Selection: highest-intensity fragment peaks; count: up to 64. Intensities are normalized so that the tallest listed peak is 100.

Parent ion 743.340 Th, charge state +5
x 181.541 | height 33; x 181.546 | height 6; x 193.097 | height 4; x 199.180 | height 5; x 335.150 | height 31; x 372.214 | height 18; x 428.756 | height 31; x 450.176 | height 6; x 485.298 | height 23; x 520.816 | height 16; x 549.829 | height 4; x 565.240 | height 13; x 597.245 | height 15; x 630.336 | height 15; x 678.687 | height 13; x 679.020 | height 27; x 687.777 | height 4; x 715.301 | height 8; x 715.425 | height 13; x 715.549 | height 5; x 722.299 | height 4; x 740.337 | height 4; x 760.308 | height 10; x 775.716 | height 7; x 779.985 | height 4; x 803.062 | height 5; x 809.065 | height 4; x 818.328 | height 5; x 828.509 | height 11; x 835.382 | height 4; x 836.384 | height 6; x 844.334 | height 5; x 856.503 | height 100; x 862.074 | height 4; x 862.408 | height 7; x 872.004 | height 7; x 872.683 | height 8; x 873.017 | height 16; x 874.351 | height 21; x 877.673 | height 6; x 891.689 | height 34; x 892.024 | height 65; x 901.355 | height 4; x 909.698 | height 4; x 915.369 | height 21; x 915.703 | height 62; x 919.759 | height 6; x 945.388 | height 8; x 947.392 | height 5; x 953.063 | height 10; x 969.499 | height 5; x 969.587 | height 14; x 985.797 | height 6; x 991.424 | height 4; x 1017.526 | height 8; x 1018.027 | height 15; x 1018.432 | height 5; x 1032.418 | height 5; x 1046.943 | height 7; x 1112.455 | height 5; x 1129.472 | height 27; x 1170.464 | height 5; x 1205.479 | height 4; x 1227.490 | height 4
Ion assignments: y2 at 335.150 | y3 at 450.176 | y4 at 597.245 | y5 at 760.308 | y6 at 874.351 | y7 at 945.388 | y8 at 1032.418 | y9 at 1129.472 | y9(2+) at 565.240 | y19(3+) at 779.985 | y20(3+) at 818.328 | y21(3+) at 872.683 | y22(3+) at 891.689 | y23(3+) at 915.369 | y24(3+) at 953.063 | b6 at 630.336 | b7(2+) at 372.214 | b8 at 856.503 | b8(2+) at 428.756 | b9 at 969.587 | b9(2+) at 485.298 | b10(2+) at 520.816 | b23(3+) at 862.074 | y9-NH3 at 1112.455 | a8 at 828.509 | b23(3+)+i at 862.408 | y21(3+)+i at 873.017 | y22(3+)+i at 892.024 | y23(3+)+i at 915.703
Match: RPYGVGLLIAGYDDMGPHIFQTC[+57.0215]PSANYFDC[+57.0215]R with a sodium ion in place of a proton (+21.982 Da) (unlocalised) (90%)
From protein: Proteasome subunit alpha type-1 (PSMA1, P25786)
Taxon: Homo sapiens

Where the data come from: The sample analysed here came from Homo sapiens. The sample: strain: HCT116; material: cells; genotype: RPN11 biotin-TEV tagged knock-in; treatment: in situ SDA UV crosslinking. Digestion: trypsin. Note that the instrument was Orbitrap Eclipse.